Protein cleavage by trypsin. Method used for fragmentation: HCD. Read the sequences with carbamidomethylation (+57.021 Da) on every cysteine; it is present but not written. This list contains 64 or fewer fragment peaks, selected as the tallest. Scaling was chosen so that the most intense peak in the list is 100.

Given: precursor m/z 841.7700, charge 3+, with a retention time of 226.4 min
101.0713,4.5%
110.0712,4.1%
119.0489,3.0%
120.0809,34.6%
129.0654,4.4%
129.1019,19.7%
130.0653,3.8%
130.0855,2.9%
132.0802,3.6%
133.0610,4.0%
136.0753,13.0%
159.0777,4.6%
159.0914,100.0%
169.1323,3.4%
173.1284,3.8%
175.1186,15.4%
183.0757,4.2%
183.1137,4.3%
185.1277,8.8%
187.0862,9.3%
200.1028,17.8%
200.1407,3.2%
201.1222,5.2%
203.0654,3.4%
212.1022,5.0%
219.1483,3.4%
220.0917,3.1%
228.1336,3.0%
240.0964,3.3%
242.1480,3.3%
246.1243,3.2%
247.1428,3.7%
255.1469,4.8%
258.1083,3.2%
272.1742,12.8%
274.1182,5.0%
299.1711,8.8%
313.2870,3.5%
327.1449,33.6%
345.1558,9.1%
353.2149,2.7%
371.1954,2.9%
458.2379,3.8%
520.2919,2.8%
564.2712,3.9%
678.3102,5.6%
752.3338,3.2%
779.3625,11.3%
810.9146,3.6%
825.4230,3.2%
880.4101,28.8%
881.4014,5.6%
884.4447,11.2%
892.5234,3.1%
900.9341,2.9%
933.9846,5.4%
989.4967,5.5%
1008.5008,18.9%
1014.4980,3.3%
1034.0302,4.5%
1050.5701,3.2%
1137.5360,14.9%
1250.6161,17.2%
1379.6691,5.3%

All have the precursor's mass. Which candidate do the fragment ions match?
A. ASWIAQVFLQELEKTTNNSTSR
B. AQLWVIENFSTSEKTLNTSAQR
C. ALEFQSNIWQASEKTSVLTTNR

A; ASWIAQVFLQELEKTTNNSTSR.

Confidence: 99%
Labelled peaks: y1 at 175.1186, y5 at 564.2712, y6 at 678.3102, y7 at 779.3625, y8 at 880.4101, y9 at 1008.5008, y10 at 1137.5360, y11 at 1250.6161, y12 at 1379.6691, y14^2 at 810.9146, y15^2 at 884.4447, y16^2 at 933.9846, b2 at 159.0777, b3 at 345.1558, b4 at 458.2379, y17-NH3^2 at 989.4967, b3-H2O at 327.1449, int(IA) at 185.1277, int(AQ) at 200.1028, int(QV-CO) at 200.1407, int(VF-CO) at 219.1483, int(QV) at 228.1336, int(QE-H2O) at 240.0964, int(LQ) at 242.1480, int(SW-CO) at 246.1243, int(VF) at 247.1428, int(QE) at 258.1083, int(SW) at 274.1182, int(AQV) at 299.1711, immonium Q at 101.0713, immonium F at 120.0809, immonium W at 159.0914